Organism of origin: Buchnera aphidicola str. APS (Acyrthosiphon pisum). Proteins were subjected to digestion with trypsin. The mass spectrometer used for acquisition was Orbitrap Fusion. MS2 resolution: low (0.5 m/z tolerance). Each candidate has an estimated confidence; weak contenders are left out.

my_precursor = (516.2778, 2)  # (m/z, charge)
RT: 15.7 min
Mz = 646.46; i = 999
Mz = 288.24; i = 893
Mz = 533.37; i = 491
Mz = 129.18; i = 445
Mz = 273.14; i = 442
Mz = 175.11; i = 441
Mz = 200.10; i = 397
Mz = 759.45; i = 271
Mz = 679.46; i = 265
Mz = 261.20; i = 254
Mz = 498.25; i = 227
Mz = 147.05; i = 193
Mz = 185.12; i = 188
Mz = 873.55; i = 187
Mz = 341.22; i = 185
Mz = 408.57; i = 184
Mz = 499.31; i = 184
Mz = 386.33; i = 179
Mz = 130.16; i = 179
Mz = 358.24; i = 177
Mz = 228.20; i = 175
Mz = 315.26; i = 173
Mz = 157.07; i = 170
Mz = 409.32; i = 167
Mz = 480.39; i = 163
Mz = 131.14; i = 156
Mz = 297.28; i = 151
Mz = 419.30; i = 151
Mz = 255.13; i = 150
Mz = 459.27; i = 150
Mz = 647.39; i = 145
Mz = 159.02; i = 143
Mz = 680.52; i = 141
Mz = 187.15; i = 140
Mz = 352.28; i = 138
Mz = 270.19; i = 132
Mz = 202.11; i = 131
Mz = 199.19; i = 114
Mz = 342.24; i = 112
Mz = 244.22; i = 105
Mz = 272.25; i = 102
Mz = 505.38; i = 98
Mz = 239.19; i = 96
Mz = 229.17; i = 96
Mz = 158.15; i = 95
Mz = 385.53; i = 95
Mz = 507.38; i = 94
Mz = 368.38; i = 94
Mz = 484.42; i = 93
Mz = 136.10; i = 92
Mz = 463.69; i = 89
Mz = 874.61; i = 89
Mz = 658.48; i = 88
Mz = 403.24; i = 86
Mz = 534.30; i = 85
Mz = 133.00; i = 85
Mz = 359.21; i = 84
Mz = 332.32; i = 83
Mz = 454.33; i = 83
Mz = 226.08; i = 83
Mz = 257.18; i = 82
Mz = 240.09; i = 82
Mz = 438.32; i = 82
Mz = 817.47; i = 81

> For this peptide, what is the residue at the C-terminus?
Lysine [K].

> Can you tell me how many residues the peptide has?
10 residues in total.

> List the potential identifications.
1) ASNILNSANK | 0.99

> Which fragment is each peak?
{"y1": 147.05, "y2": 261.20, "y3": 332.32, "y4": 419.30, "y5": 533.37, "y6": 646.46, "y7": 759.45, "y8": 873.55, "b2": 159.02, "b3": 273.14, "b4": 386.33, "y1-H2O": 129.18, "y2-NH3": 244.22, "b3-H2O": 255.13, "a4": 358.24, "p-H2O^2": 507.38, "y5 iso1": 534.30, "y6 iso1": 647.39, "y8 iso1": 874.61}

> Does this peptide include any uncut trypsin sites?
Zero missed sites.

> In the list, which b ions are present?
b2, b3 and b4.

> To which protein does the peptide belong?
ATP synthase subunit b (atpF, P57120), residues 72 to 81.